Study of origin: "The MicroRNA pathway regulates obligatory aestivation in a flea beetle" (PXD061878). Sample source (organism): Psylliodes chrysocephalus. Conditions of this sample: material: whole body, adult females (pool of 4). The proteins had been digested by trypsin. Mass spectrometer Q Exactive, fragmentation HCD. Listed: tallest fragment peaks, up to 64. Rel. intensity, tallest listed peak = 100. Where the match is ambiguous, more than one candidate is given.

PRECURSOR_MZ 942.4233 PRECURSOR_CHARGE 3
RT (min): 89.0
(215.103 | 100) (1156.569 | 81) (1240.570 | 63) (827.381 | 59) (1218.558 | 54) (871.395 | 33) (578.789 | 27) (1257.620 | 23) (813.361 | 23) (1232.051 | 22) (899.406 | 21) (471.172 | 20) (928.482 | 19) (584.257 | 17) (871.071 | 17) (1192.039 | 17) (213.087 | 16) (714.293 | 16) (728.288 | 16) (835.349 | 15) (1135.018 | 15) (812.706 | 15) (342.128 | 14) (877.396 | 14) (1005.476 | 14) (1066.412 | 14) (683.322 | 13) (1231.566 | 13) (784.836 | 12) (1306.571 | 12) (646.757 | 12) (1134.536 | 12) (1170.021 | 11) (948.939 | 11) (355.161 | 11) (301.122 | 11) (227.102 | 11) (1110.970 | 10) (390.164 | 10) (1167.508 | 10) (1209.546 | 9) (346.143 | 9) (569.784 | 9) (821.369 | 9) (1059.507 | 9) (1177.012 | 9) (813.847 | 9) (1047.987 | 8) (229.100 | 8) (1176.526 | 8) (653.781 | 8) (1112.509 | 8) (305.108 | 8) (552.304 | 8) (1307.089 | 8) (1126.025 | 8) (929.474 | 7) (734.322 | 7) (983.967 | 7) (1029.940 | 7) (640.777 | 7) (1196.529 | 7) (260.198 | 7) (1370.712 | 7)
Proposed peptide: DVMPDEEIVPEYLTPMTFQEYLK plus a calcium ion in place of two protons (+37.947 Da), site not determined (90%)
From protein: Uncharacterized protein (PSYICH_LOCUS1754, A0A9P0CJC7)
Protein's organism: Psylliodes chrysocephalus
Measured neutral mass: 2824.248 Da
Peak assignments:
b_2 215.103
y_9 1156.569
y_20^2+ 1240.570
y_20^3+ 827.381
y_9^2+ 578.789
y_10 1257.620
y_20-NH3^2+ 1232.051
y_14^2+ 899.406
int(PDEE) 471.172
y_7 928.482
int(PDEEI) 584.257
y_19^2+ 1192.039
int(PD) 213.087
int(PDE) 342.128
y_16^2+ 1005.476
int(PDEEIV) 683.322
y_20-H2O^2+ 1231.566
y_18^2+ 1134.536
y_15^2+ 948.939
b_3 346.143
y_9-H2O^2+ 569.784
y_8 1059.507
int(MP) 229.100
y_4 552.304
y_18-NH3^2+ 1126.025
int(PMTFQE) 734.322
y_2 260.198
y_11 1370.712